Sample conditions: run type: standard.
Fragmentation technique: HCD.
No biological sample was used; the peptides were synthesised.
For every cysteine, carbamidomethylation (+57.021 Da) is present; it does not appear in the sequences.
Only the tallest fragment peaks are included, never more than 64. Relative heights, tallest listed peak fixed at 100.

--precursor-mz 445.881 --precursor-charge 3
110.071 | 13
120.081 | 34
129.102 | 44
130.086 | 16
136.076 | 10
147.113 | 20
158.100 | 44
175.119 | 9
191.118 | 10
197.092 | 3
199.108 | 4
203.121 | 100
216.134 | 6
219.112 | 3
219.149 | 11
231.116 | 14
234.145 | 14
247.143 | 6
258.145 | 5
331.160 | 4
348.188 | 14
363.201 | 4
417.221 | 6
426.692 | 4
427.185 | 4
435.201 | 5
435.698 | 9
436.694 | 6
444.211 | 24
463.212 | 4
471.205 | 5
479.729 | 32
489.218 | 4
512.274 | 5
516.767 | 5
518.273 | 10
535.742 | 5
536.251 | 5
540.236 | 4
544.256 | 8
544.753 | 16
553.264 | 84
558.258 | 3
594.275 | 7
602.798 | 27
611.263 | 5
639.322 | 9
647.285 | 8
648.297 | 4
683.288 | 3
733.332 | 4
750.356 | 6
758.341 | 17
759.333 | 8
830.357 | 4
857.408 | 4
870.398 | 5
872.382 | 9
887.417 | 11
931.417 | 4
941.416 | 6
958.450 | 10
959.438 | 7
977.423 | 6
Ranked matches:
* MVFAHRMDNSK	0.99
Modified residues: none; Elemental formula: C56H90N18O16S2; Theoretical neutral mass: 1334.6224 Da; Bond coverage: 9 of 10; Measured neutral mass: 1334.621 Da; Order not shown by the fragments: R6-M7
Labelled peaks: {"203.12": "a2", "553.26": "y9++", "129.10": "y1-H2O", "120.08": "imm F", "479.73": "y8++", "602.80": "y10++", "444.21": "y7++", "147.11": "y1", "544.75": "y9-NH3++", "130.09": "y1-NH3", "348.19": "y3", "231.12": "b2", "234.15": "y2", "110.07": "imm H", "887.42": "y7", "219.15": "VF-CO internal", "191.12": "FA-CO internal", "958.45": "y8", "435.70": "y7-NH3++", "544.26": "y9-H2O++", "247.14": "VF internal", "750.36": "y6", "216.13": "y2-H2O", "435.20": "y7-H2O++", "512.27": "FAHR internal", "733.33": "y6-NH3", "463.21": "y4", "540.24": "HRMD internal", "331.16": "y3-NH3", "219.11": "FA internal"}